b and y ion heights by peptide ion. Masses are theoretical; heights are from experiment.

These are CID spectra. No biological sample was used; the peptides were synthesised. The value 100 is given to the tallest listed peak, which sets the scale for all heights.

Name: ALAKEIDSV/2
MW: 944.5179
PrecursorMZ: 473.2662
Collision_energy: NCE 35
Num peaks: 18
185.128 34 b2
205.118 18 y2
256.166 9 b3
257.155 1 b5++
320.145 17 y3
371.211 1 b7++
381.206 1 y7++
384.261 5 b4
414.727 25 b8++
433.229 2 y4
437.748 6 y8++
513.303 3 b5
562.272 6 y5
626.387 48 b6
690.367 12 y6
741.414 36 b7
761.404 100 y7
828.446 39 b8

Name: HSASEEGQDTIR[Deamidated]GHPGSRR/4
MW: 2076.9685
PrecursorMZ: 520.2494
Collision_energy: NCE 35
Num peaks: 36
225.098 2 b2
286.667 3 y5++
296.135 2 b3
321.130 7 b6++
331.220 3 y2
346.197 3 y9+++
349.641 11 b7++
355.196 1 y6++
379.879 6 y10+++
383.167 4 b4
383.707 21 y7++
413.670 7 b8++
418.252 9 y3
460.908 10 y12+++
462.250 25 y8++
471.183 6 b9++
479.915 24 y13+++
502.890 8 b14+++
512.210 100 b5
569.315 27 y10++
578.249 2 b11++
594.954 1 y16+++
618.633 18 y17+++
626.829 52 y11++
641.253 28 b6
647.644 2 y18+++
656.792 3 b12++
690.858 8 y12++
698.274 8 b7
719.369 18 y13++
753.832 1 b14++
766.407 1 y7
783.890 1 y14++
826.333 4 b8
941.360 2 b9
1042.407 1 b10

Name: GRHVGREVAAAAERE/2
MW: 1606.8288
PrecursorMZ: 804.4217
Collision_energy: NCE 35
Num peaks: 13
304.162 3 y2
552.805 1 b11++
588.323 1 b12++
646.315 2 y6
652.845 16 b13++
663.380 13 b6
697.860 6 y13++
717.353 3 y7
730.895 100 b14++
816.421 4 y8
945.464 5 y9
1175.639 2 b12
1304.682 8 b13

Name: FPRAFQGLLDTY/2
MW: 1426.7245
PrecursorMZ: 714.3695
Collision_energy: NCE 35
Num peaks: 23
283.129 21 y2
398.156 7 y3
401.230 6 b3
459.253 9 b8++
472.267 6 b4
511.240 8 y4
515.795 8 b9++
573.309 61 b10++
592.309 3 y10++
619.335 14 b5
624.324 100 y5
640.835 5 y11++
681.345 9 y6
747.394 31 b6
804.415 6 b7
809.404 7 y7
917.499 60 b8
956.472 3 y8
1027.510 3 y9
1030.583 67 b9
1145.610 37 b10
1183.611 2 y10
1246.658 4 b11